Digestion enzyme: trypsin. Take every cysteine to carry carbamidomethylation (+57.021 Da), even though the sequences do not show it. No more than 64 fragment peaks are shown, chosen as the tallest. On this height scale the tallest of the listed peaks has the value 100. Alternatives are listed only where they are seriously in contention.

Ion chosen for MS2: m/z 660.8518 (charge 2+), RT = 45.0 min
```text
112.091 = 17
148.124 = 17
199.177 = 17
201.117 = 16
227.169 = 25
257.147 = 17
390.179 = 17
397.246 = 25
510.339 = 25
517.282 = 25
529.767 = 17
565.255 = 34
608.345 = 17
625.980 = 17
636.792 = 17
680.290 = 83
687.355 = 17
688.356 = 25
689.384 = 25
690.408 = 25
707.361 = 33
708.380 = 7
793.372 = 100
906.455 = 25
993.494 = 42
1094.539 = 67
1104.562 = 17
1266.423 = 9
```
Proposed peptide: LLTSILDSSERS
Probability: 0.99
Chemical formula: C55H97N15O22; Bonds covered: 7 of 11; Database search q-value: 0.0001; Precursor neutral mass: 1319.689 Da; Order taken from the database: S8-R11
Peak labels:
```text
112.091 = 17 Imm-R-NH3
148.124 = 17 none
199.177 = 17 a2
201.117 = 16 none
227.169 = 25 none
257.147 = 17 none
390.179 = 17 none
397.246 = 25 b4-H2O
510.339 = 25 b5-H2O
517.282 = 25 none
529.767 = 17 none
565.255 = 34 y5
608.345 = 17 b11++
625.980 = 17 none
636.792 = 17 none
680.290 = 83 y6
687.355 = 17 none
688.356 = 25 none
689.384 = 25 none
690.408 = 25 none
707.361 = 33 none
708.380 = 7 none
793.372 = 100 y7
906.455 = 25 y8
993.494 = 42 y9
1094.539 = 67 y10
1104.562 = 17 none
1266.423 = 9 none
```